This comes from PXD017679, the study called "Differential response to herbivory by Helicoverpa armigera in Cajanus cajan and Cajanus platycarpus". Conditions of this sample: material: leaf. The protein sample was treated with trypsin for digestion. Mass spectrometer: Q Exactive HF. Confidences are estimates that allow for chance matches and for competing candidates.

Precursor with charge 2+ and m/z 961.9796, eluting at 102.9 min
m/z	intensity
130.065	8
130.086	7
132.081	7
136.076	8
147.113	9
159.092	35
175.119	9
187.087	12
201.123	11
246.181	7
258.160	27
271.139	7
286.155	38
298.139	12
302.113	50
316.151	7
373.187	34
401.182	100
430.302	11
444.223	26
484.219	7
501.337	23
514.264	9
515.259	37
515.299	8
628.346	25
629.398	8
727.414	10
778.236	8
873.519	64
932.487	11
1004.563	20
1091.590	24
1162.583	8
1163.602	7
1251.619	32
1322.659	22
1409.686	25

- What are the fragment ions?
    130.086 y1-NH3
  147.113 y1
  159.092 immonium W
  201.123 int LS
  246.181 y2
  258.160 a2
  271.139 int QAA
  286.155 b2
  298.139 int DLS-H2O
  302.113 int WD
  316.151 int DLS
  373.187 a3
  401.182 b3
  430.302 y4
  444.223 int PFQA
  501.337 y5
  514.264 b4
  515.259 int PFQAA
  628.346 int PFQAAL
  629.398 y6
  873.519 y8
  1004.563 y9
  1091.590 y10
  1251.619 y11
  1322.659 y12
  1409.686 y13

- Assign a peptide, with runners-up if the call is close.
  1. VWDLSAC[Carbamidomethyl]SMPFQAALVK | 99%

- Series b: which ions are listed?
  b2, b3 and b4.

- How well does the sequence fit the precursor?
  Computed m/z 961.9788, giving +0.8 ppm error.

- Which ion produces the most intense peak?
  m/z 401.182 is due to b3, that is, the first 3 residues (VWD), charge 1+.

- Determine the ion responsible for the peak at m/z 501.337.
  m/z 501.337 is y5: the last 5 residues (AALVK), charge 1+.